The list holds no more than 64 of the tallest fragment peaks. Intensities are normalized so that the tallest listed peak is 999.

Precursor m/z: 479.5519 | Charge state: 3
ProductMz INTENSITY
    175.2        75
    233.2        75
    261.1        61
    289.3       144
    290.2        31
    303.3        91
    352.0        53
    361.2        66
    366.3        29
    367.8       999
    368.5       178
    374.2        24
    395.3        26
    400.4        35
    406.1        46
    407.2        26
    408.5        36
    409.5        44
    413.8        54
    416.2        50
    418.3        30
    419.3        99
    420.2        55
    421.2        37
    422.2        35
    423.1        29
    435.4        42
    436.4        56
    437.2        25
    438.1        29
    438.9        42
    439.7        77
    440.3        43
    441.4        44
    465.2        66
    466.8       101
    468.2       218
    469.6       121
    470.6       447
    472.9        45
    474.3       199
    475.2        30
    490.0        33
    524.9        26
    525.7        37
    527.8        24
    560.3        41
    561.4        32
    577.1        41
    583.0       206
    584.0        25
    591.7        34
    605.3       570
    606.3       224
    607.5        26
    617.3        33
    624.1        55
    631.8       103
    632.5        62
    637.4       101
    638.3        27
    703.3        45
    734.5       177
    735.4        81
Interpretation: RQNS(ph)HPYLADR
Probability correct: 0.99
Modified residues: phosphorylation on S4; Molecular formula: C57H90N21O21P; Precursor mass error: -1.3 ppm; Matched intensity: 61%; Organism: Mus musculus; Neutral mass: 1435.634 Da
Fragment matches:
- 175.2: y1
- 361.2: y3
- 474.3: y4
- 637.4: y5
- 734.5: y6
- 367.8: y6++
- 703.3: b5
- 470.6: y8-H3PO4++
- 527.8: y9-H3PO4++
- 468.2: b4-H3PO4
- 605.3: b5-H3PO4
- 303.3: b5-H3PO4++
- 583.0: b10-H3PO4++
- 631.8: b10++ or y10-H2O++
- 475.2: y4 isotope
- 606.3: b5-H3PO4 isotope
- 638.3: y5 isotope
- 735.4: y6 isotope

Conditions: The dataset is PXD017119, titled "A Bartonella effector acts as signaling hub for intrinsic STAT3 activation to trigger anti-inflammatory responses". Species sampled: Mus musculus. Sample details: strain: JAWS II; extract: TiO2 phosphopeptide enrichment. Recorded on LTQ Orbitrap Elite. Fragment m/z values are accurate only to about 0.5.